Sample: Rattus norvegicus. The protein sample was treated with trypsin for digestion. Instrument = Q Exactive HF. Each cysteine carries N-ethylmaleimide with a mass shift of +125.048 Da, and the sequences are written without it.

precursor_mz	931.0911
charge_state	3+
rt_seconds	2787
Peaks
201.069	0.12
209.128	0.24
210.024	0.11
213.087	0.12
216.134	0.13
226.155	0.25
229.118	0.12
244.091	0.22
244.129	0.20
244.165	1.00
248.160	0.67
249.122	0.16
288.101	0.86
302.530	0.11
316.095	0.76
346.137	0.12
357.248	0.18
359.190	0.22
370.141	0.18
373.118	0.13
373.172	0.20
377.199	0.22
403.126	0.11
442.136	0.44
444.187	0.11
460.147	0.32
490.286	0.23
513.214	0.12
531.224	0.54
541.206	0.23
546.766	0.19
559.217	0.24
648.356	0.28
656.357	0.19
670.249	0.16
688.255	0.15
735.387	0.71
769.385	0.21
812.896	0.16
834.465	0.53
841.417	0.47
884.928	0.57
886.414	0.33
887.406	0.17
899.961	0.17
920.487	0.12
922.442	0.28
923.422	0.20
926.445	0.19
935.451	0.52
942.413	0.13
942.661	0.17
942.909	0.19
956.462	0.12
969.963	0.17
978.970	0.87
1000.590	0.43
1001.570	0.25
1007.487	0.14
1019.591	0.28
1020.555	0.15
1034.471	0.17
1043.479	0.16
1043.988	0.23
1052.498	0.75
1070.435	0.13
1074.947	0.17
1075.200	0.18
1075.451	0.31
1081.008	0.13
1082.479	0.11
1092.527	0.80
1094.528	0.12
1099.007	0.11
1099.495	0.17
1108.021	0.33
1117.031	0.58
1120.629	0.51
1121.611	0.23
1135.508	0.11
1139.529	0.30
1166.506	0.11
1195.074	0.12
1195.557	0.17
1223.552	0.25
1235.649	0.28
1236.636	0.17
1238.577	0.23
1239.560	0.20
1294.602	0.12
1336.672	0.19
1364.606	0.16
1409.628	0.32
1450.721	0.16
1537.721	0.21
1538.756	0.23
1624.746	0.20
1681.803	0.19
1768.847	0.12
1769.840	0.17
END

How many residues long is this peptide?
Residues: 27.

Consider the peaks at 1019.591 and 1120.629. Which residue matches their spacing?
Measured gap 101.038 versus residue mass 101.048: a match to threonine (T).

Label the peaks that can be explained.
mz,ion
248.160,y2 +TK
377.199,y3 +E
490.286,y4 +L
648.356,y6 +GT
735.387,y7 +S
834.465,y8 +V
1019.591,y10 +GK
1120.629,y11 +T
1235.649,y12 +D
1336.672,y13 +T
1450.721,y14 +N
769.385,y15++ +S
812.896,y16++ +S
1681.803,y17 +G
841.417,y17++
1768.847,y18 +S
884.928,y18++
935.451,y19++ +T
978.970,y20++ +S
1052.498,y21++ +F
1117.031,y22++ +E
1195.074,y24++ +GV
1238.577,y25++ +S
316.095,b2 +SC
403.126,b3 +S
460.147,b4 +G
559.217,b5 +V
688.255,b6 +E
359.190,y3-H2O
1001.570,y10-H2O
926.445,y19-H2O++
969.963,y20-H2O++
1043.988,y21-NH3++
1108.021,y22-H2O++
442.136,b4-H2O
541.206,b5-H2O
670.249,b6-H2O
288.101,a2
531.224,a5
229.118,int VE
244.129,int SGV
346.137,int GSSN
373.118,int CSG
373.172,int SGVE
1769.840,y18 iso1

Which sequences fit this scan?
SCSGVEFSTSGSSNTDTGKVSGTLETK (confident)

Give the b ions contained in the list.
b2, b3, b4, b5 and b6.